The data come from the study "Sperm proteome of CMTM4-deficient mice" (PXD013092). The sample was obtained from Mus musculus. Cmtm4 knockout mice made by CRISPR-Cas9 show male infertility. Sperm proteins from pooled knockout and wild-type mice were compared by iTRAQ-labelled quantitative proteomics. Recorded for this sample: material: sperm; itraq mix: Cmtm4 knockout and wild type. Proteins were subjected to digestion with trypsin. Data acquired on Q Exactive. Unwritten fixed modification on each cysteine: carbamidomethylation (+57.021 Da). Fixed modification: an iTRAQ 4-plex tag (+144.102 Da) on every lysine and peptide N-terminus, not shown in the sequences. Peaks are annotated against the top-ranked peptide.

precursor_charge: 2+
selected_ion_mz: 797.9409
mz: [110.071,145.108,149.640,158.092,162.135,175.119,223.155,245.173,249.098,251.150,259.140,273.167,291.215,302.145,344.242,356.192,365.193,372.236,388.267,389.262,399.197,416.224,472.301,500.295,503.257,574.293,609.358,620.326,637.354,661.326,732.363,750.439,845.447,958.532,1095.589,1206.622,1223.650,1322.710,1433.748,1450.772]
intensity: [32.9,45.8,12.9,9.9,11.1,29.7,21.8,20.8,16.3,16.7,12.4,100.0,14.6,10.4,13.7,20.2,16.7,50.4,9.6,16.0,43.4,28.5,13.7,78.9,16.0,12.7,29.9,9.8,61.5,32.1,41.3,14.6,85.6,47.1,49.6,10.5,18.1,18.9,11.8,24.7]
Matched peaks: [(110.071, "H immonium"), (145.108, "cleaved tag"), (158.092, "y1-NH3"), (175.119, "y1"), (223.155, "internal HI-CO"), (245.173, "a1"), (251.150, "internal HI"), (273.167, "b1"), (302.145, "y3-NH3"), (344.242, "a2"), (365.193, "internal VQH"), (372.236, "b2"), (399.197, "y4-NH3"), (416.224, "y4"), (472.301, "a3"), (500.295, "b3"), (503.257, "y5"), (574.293, "y6"), (609.358, "a4"), (620.326, "b4-NH3"), (637.354, "b4"), (661.326, "y7"), (732.363, "y8"), (750.439, "b5"), (845.447, "y9"), (958.532, "y10"), (1095.589, "y11"), (1206.622, "y12-NH3"), (1223.650, "y12"), (1322.710, "y13")]
Peptide call: QVQHILASASPSGR
P(correct): 99%
Other candidates: none in contention
Modified residues: only the fixed ones; Precursor mass error: -2.3 ppm; Protein's organism: Mus musculus; Neutral mass: 1593.867 Da; Order not shown by the fragments: P11-G13